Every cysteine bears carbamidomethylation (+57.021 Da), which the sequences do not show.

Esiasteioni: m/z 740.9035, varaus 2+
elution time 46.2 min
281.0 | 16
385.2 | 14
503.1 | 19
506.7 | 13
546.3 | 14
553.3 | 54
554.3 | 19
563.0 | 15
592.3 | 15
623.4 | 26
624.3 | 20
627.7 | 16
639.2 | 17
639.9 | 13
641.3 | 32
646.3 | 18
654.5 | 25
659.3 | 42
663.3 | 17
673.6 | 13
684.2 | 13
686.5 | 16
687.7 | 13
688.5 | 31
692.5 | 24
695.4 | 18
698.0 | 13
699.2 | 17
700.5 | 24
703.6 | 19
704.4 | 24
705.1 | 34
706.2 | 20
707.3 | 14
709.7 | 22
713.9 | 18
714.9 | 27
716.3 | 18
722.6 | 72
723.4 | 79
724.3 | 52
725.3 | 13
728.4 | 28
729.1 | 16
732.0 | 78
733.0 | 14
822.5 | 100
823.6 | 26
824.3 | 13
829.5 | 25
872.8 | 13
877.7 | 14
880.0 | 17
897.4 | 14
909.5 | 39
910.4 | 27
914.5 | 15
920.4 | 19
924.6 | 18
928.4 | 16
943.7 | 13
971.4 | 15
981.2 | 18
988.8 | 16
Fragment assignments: [(822.5, "y8"), (732.0, "parent-H2O++"), (553.3, "y5"), (659.3, "b6"), (909.5, "y9"), (641.3, "b6-H2O"), (823.6, "y8 isotope"), (654.5, "y6"), (928.4, "b9"), (385.2, "y3")]
Top candidate: LLDETSPATPAPIR
Probability: 99%
Other contenders: none
Chemical formula: C65H109N17O22 | Monoisotopic mass: 1479.7933 Da | Error: -0.6 ppm | Intensity explained: 27% | Precursor neutral mass: 1479.792 Da

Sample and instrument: Protease: trypsin. Frag. method: CID. Fragment masses are of low resolution, good to about 0.5 m/z.